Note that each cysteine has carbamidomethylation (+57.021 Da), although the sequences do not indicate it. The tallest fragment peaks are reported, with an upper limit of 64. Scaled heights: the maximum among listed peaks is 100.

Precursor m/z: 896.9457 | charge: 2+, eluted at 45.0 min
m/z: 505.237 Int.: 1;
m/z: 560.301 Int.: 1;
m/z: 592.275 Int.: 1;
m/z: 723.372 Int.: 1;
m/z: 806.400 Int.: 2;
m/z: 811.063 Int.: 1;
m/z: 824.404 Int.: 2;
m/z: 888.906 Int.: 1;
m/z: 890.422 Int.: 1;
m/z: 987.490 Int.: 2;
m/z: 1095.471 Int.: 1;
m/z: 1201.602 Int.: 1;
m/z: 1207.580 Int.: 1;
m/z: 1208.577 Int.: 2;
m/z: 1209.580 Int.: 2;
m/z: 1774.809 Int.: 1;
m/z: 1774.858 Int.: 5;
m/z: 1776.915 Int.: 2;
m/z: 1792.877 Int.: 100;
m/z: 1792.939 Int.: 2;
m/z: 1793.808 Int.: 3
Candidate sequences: {"KDNFSTIYTYLENGK": "90%"}
Modified residues: none
Theoretical neutral mass: 1791.8679 Da
Matched intensity: 83%
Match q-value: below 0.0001
Observed mass: 1791.877 Da
Ion assignments: 560.301 (y5); 723.372 (y6); 824.404 (y7); 987.490 (y8); 1201.602 (y10); 505.237 (b4); 592.275 (b5); 806.400 (b7); 1792.877 (parent)

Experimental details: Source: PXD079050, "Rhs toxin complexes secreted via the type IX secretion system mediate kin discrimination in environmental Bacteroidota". Sample species: Chryseobacterium nematophagum. Recorded for this sample: material: culture supernatant (secreted proteins); genotype: wild type; time: overnight culture; extract: TCA precipitation. Digestion of the proteins employed trypsin. Which instrument? timsTOF HT.